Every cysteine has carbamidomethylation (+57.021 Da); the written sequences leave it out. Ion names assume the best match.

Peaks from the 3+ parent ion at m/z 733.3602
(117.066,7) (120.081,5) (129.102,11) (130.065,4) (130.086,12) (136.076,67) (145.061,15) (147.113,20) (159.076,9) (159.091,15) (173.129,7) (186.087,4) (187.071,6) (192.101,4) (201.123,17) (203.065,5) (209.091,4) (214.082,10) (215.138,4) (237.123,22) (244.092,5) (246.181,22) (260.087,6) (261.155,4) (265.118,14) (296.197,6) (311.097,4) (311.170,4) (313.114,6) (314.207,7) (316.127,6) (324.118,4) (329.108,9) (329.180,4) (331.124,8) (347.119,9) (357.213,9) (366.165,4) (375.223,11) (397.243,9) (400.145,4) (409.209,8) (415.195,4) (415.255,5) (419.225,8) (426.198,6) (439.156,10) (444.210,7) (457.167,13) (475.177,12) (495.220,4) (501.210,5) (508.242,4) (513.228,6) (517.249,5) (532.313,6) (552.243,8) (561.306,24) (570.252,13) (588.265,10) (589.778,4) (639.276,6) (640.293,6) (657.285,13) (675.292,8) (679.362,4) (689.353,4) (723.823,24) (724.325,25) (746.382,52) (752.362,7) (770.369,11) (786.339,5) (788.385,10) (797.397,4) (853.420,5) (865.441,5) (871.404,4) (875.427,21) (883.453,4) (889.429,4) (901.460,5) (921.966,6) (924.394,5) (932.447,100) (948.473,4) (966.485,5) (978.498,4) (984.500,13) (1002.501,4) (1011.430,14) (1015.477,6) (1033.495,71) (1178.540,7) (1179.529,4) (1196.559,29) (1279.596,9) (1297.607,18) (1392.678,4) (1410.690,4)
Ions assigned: 117.07 a2 | 129.10 y1-H2O | 130.09 y1-NH3 | 136.08 immonium Y | 145.06 b2 | 147.11 y1 | 159.08 TG internal | 159.09 immonium W | 173.13 IS-CO internal | 186.09 GQ internal | 187.07 GE internal | 201.12 IS internal | 203.07 SD internal | 214.08 b3-H2O | 215.14 LT internal | 237.12 TY-CO internal | 244.09 DGA internal | 246.18 y2 | 260.09 SDG internal | 265.12 TY internal | 296.20 ISL-H2O internal | 314.21 ISL internal | 316.13 WE internal | 329.11 b4-H2O | 329.18 GAIS internal | 331.12 SDGA internal | 347.12 b4 | 357.21 y3-H2O | 366.17 TYT internal | 375.22 y3 | 415.20 WEV internal | 415.26 SLLT internal | 457.17 b6-H2O | 475.18 b6 | 501.21 EGQW internal | 508.24 y9-H2O 2+ | 517.25 y9 2+ | 561.31 y4 | 570.25 b7-H2O | 588.27 b7 | 589.78 y10-H2O 2+ | 640.29 y11-H2O 2+ | 657.29 b8-H2O | 675.29 b8 | 689.35 y5 | 746.38 y6 | 770.37 b9-H2O | 788.39 b9 | 797.40 y14-NH3 2+ | 875.43 y7 | 883.45 b10-H2O | 901.46 b10 | 932.45 y8 | 984.50 b11-H2O | 1002.50 b11 | 1015.48 y9-H2O | 1033.50 y9 | 1178.54 y10-H2O | 1179.53 y10-NH3 | 1196.56 y10 | 1279.60 y11-H2O | 1297.61 y11 | 1392.68 y12-H2O | 1410.69 y12
Peptide candidates:
* GSSDGAISLLTYTGEGQWEVK | confident
Mods: none
Chemical formula: C96H148N24O35
Calculated mass: 2197.0539 Da
Precursor mass error: +2.2 ppm
Source protein: Protein SEC13 homolog (SEC13, P55735)
Species: Homo sapiens
Precursor neutral mass: 2197.059 Da

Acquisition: Biological source: Homo sapiens. Peptides were fragmented with HCD.